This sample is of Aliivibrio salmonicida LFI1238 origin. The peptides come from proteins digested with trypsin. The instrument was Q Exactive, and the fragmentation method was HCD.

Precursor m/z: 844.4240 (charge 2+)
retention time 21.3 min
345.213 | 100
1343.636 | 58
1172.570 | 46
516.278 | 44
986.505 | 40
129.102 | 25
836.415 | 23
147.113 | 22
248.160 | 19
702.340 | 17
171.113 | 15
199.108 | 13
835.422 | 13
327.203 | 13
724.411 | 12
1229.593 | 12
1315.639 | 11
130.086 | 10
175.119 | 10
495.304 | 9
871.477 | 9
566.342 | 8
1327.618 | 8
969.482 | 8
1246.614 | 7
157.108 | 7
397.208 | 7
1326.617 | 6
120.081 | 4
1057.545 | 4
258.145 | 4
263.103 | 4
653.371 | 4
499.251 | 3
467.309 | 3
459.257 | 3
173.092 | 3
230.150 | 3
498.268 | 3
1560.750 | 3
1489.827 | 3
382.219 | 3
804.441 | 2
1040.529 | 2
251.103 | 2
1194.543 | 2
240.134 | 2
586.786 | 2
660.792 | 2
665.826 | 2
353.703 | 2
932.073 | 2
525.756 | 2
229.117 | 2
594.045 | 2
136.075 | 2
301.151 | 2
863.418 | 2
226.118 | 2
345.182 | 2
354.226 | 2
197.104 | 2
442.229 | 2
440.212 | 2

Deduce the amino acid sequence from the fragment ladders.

The neutral mass calculated from the precursor m/z 844.4240 and charge 2+ is 1686.833 Da.

y ladder, read from the C-terminal end, beginning with water plus a proton (19.018):
y1 147.113: +128.095 = K
y2 248.160: +101.047 = T
y3 345.213: +97.053 = P
y4 459.257: +114.044 = N
y5 516.278: +57.021 = G
y? 702.340: +186.062 = a gap that may be W, or A + D, or E + G (this step gives no order)
Last y -> MH+ (whole peptide): 985.50 = an open gap

Starting from a proton (1.007), the b series reads from the N-terminus:
b? 382.219: +381.212 = an open gap
b? 495.304: +113.085 = L/I
b? 566.342: +71.038 = A
b? 653.371: +87.029 = S
b? 724.411: +71.040 = A
b? 871.477: +147.066 = F
b? 986.505: +115.028 = D
b? 1057.545: +71.040 = A
b? 1172.570: +115.025 = D
b? 1229.593: +57.023 = G
b? 1343.636: +114.043 = N
MH+ less water exceeds the last b ion by 326.19, corresponding to an open gap

Partial sequence: (381.212 Da)LASAFDADGNPTK. Each L may be isoleucine.

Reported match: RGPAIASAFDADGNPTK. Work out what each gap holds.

The gap of 381.212 is RGPA, calculated 381.212.
The peptide's calculated mass is 1686.833 Da.

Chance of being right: 99%
Fragment assignments: y3 at 345.21, b14 at 1343.64, b12 at 1172.57, y5 at 516.28, b10 at 986.51, y1-18 at 129.10, y1 at 147.11, y2 at 248.16, y7 at 702.34, internal PT-28 at 171.11, internal PT at 199.11, precursor-18^2+ at 835.42, y3-18 at 327.20, b8 at 724.41, b13 at 1229.59, a14 at 1315.64, y1-17 at 130.09, b5 at 495.30, b9 at 871.48, b6 at 566.34, b14-17 13C at 1327.62, b10-17 at 969.48, b14-17 at 1326.62, imm. F at 120.08, b11 at 1057.55, internal FD at 263.10, b7 at 653.37, y5-17 at 499.25, a5 at 467.31, y4 at 459.26, y2-18 at 230.15, y5-18 at 498.27, b4 at 382.22, b12^2+ at 586.79, b8-18^2+ at 353.70, internal GPA at 226.12, a4 at 354.23, b2-17 at 197.10, y4-17 at 442.23